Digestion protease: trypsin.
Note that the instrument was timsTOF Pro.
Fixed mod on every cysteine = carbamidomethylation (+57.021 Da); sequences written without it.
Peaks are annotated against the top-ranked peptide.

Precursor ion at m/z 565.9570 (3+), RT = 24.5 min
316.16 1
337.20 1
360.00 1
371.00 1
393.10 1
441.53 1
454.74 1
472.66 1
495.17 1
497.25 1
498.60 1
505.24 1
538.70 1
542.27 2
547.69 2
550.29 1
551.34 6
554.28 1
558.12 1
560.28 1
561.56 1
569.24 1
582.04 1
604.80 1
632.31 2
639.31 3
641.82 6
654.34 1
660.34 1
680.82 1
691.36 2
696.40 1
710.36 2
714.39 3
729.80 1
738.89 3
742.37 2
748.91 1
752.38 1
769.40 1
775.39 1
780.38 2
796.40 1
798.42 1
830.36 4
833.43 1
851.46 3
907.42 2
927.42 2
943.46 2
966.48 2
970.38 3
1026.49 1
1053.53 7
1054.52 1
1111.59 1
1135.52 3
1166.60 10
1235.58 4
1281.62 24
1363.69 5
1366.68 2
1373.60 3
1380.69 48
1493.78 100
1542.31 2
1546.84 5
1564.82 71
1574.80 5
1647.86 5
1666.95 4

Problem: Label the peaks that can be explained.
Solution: 551.34: y5 | 714.39: y6 | 851.46: y7 | 966.48: y8 | 1053.53: y9 | 1166.60: y10 | 1281.62: y11 | 1380.69: y12 | 1493.78: y13 | 498.60: y13 3+ | 1564.82: y14 | 316.16: b3 | 775.39: b14 2+ | 337.20: y3-H2O | 632.31: y11-H2O 2+ | 738.89: y13-NH3 2+ | 560.28: prec-NH3 3+ | 497.25: internal HYPV

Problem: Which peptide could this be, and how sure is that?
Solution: MALVDLSDHYPVHAK [99%]